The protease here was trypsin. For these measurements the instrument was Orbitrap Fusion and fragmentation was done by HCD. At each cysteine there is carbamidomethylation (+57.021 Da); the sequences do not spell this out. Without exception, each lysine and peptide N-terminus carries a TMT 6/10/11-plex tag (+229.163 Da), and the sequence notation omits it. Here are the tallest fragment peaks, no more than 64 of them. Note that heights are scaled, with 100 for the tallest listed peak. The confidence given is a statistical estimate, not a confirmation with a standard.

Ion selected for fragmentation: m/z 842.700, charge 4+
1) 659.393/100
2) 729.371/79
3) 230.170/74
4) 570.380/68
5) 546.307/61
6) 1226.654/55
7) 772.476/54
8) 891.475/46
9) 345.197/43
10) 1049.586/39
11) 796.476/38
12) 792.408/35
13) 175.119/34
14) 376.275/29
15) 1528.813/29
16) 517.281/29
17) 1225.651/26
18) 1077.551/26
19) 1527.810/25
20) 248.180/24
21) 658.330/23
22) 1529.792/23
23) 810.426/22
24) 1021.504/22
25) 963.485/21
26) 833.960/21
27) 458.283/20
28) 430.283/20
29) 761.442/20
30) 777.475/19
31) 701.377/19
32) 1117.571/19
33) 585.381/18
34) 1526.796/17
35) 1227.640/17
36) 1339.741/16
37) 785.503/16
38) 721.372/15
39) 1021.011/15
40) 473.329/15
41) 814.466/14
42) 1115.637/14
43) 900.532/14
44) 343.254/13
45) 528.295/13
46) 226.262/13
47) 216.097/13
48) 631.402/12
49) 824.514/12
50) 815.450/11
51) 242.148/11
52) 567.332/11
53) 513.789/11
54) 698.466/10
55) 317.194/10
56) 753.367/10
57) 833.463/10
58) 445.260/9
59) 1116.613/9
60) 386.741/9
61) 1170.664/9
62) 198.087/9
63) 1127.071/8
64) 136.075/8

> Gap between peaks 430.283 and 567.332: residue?
The distance between the peaks is 137.049, which fits the residue mass of histidine (H), 137.059.

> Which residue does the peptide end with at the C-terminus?
Arginine [R].

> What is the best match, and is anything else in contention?
SQTIIQSGAVIDCEDKN(deam)GNTPLHIAAR (high)

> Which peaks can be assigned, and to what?
175.119: y1+, 198.087: internal SGA-H2O, 216.097: internal SGA, 230.170: cleaved tag, 317.194: y3+, 430.283: y4+, 445.260: b2+, 528.295: b3-H2O+, 546.307: b3+, 567.332: y5+, 631.402: a4+, 659.393: b4+, 761.442: y12++, 772.476: b5+, 777.475: y7+, 810.426: y13-NH3++, 900.532: b6+, 963.485: y15++, 1021.011: y16++, 1021.504: y16++ isotope, 1049.586: y10+, 1077.551: y17++, 1115.637: b9+, 1127.071: y18++

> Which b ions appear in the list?
b2, b3, b4, b5, b6 and b9.

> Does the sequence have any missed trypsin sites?
After K16; 1 in total.